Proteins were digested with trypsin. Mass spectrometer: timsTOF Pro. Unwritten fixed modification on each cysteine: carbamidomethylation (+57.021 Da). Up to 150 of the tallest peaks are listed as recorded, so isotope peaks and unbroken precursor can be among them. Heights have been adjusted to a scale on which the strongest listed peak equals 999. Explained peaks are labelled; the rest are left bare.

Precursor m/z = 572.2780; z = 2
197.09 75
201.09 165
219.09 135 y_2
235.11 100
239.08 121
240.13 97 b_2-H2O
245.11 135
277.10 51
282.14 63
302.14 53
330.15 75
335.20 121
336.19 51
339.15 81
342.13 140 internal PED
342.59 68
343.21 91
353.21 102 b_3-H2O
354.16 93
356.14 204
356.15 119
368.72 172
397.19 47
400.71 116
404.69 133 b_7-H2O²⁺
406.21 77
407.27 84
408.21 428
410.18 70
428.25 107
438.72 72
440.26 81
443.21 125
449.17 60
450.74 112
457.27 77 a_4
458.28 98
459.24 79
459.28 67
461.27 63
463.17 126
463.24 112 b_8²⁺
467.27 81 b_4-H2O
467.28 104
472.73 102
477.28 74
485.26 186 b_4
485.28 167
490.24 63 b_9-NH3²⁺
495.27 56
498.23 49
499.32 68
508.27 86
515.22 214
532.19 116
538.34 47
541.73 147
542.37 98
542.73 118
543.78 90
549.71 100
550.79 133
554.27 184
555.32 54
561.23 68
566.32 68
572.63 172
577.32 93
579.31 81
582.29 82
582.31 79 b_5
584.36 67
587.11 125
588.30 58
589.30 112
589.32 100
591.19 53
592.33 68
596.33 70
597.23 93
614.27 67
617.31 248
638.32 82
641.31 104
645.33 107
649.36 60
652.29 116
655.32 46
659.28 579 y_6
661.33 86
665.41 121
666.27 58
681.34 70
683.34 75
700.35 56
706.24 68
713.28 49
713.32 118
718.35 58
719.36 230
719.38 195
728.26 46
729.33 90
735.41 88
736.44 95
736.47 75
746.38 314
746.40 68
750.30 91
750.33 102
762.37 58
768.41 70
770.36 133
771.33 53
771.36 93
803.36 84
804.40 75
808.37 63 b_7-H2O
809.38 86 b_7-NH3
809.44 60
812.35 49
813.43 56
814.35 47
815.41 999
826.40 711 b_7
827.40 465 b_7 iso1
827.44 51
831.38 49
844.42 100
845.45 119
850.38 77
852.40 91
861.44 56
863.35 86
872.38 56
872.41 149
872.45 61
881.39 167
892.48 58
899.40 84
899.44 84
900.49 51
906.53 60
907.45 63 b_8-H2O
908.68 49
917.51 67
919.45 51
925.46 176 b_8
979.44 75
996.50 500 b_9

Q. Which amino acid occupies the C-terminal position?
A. E (glutamate).

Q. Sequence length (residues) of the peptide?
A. 10 residues long.

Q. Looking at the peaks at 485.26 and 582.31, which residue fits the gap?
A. The residue mass of proline (P) is 97.05, which matches the gap of 97.05.

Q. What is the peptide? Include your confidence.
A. EKLNPEDVAE (0.95)

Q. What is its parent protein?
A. CopY/TcrY family transcriptional repressor (CCNA_01712, A0A0H3C8M5), residues 106 to 115.

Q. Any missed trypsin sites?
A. Number missed: 1, directly after K2.

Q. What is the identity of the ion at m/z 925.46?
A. The identity of the m/z 925.46 peak is b_8: the first 8 residues (EKLNPEDV), charge 1+.

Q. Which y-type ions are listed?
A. y2 and y6.